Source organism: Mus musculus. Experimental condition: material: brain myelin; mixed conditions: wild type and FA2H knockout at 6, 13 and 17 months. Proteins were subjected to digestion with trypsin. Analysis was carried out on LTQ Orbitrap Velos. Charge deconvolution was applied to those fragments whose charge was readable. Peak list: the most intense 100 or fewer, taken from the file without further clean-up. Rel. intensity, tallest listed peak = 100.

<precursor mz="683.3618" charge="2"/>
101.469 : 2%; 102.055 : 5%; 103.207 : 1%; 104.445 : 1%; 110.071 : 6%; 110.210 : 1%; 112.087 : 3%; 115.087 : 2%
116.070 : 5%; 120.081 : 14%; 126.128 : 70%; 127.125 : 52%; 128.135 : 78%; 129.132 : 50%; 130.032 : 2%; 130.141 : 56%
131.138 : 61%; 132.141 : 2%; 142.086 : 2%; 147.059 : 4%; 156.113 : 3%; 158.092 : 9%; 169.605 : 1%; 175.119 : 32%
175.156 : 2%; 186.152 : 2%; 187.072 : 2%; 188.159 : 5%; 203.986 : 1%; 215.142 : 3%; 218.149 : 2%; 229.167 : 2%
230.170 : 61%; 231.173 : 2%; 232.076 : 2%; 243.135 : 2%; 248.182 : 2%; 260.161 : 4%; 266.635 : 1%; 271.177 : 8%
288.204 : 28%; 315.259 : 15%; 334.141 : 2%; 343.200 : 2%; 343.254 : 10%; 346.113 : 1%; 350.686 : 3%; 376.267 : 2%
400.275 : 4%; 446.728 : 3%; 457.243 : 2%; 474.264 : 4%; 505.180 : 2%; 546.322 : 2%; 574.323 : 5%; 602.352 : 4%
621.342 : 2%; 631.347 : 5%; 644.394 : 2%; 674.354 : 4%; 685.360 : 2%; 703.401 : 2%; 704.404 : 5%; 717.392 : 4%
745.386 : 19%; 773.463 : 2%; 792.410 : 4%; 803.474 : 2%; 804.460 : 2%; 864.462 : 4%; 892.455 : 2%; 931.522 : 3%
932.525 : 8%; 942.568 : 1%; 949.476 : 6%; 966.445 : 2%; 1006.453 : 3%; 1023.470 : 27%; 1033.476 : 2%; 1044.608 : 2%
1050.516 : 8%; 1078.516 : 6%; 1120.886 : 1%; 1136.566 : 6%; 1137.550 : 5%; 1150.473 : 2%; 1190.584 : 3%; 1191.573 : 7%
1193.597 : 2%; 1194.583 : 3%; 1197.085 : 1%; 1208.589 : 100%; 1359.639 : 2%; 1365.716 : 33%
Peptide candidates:
1) (tmt)-IGC(pam)GNFGELR (very strong, 99%)
Explained intensity: 74%
Bonds covered: 9 of 9
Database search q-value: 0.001
Interpreted peaks:
175.119 y(1)
288.204 y(2)
474.264 y(4)
621.342 y(5)
792.410 y(7)
966.445 y(8)
1023.470 y(9)
343.254 b(1)
400.275 b(2)
574.323 b(3)
631.347 b(4)
745.386 b(5)
892.455 b(6)
949.476 b(7)
1078.516 b(8)
158.092 y(1)-NH3
271.177 y(2)-NH3
457.243 y(4)-NH3
1006.453 y(9)-NH3
315.259 a(1)
546.322 a(3)
717.392 a(5)
864.462 a(6)
674.354 parent-H2O++
1365.716 parent
334.141 FGE internal
102.055 imm. E
112.087 imm. R-NH3
120.081 imm. F
230.170 cleaved tag
126.128 tag reporter
127.125 tag reporter
128.135 tag reporter
129.132 tag reporter
130.141 tag reporter
131.138 tag reporter
132.141 tag reporter isotope
231.173 cleaved tag isotope